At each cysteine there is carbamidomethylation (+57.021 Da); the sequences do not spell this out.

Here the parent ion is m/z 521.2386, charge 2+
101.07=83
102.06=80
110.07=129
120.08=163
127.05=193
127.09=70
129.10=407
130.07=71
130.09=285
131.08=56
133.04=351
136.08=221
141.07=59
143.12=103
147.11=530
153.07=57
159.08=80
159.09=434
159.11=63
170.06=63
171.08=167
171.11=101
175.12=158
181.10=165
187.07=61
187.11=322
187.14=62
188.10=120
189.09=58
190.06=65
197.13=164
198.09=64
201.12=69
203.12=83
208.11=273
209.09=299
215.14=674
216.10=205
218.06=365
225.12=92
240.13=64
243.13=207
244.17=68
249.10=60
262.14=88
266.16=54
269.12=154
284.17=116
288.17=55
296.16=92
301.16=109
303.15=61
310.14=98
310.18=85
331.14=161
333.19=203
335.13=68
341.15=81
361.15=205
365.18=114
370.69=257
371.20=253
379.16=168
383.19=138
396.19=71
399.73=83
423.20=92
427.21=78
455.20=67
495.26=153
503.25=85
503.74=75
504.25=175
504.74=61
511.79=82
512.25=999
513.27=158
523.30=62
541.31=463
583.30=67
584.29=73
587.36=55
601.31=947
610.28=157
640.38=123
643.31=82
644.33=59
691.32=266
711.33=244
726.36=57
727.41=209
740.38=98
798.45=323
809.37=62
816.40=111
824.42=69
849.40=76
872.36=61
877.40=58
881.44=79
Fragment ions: y1-H2O = 129.10 | y1-NH3 = 130.09 | a1 = 133.04 | Y immonium = 136.08 | y1 = 147.11 | a2 = 190.06 | b2 = 218.06 | a3 = 303.15 | y2 = 310.18 | b3 = 331.14 | y4 = 495.26 | y5 = 610.28 | y6 = 711.33 | y7 = 824.42 | y8 = 881.44
Candidates, best first:
1. CGLTDANYK (prob. 99%)
Modified residues: only the fixed ones
Monoisotopic mass: 1040.4597 Da
Mass error: +2.8 ppm
Matched intensity: 20%
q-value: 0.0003
Source protein: Probable glutathione peroxidase 2 (GPX2, O04922)
Residues: 41-49
Protein's organism: Arabidopsis thaliana
Residues whose order the peaks leave open: A6-N7

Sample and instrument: Biological source: Arabidopsis thaliana. Enzymatic digestion was performed using trypsin. Acquisition details: instrument LTQ, fragmentation HCD.